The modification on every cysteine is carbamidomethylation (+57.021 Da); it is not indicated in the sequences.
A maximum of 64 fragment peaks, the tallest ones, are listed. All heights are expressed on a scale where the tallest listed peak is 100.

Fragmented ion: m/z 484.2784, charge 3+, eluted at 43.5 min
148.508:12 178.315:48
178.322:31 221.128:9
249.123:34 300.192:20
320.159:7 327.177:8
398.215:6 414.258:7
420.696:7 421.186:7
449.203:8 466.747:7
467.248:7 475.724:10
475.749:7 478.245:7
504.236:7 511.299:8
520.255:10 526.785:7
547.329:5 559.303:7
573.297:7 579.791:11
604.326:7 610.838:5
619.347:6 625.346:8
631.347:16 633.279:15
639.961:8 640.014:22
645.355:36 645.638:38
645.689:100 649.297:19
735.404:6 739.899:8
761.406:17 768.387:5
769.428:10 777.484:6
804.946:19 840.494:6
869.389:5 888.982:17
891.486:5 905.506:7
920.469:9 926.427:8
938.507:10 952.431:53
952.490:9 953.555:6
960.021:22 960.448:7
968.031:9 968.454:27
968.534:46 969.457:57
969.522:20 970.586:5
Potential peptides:
1. LTALMAVHDKVPR | fairly high, 90%
Formula: C64H111N19O17S | Explained intensity: 6% | Bonds covered: 5 of 12 | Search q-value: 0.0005
Peak assignments:
  526.785 y9++
  735.404 z6
  905.506 z8
  610.838 z11++
  952.490 b9
  547.329 c5
  969.522 c9
Probable co-eluting peptide: TFAEVMDR/2 at m/z 484.73, with b2 249.123, b3 320.159, y3 421.186, b4 449.203, y4 520.255, y5 649.297

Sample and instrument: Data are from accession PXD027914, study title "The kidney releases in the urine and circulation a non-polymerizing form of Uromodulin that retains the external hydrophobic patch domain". Immunoprecipitation with anti-THP+EHP antibody; urea denaturation, TCEP reduction, chloroacetamide alkylation, PNGase F deglycosylation, trypsin/LysC or chymotrypsin digestion, C18 cleanup; Orbitrap Fusion Lumos (CID or EThcD) or Exploris 480 with FAIMS. Conditions of this sample: organism: Homo sapiens; method: Orbitrap Fusion Lumos, trypsin digest, EThcD. Proteins were cut into peptides with trypsin. Fragmentation by EThcD.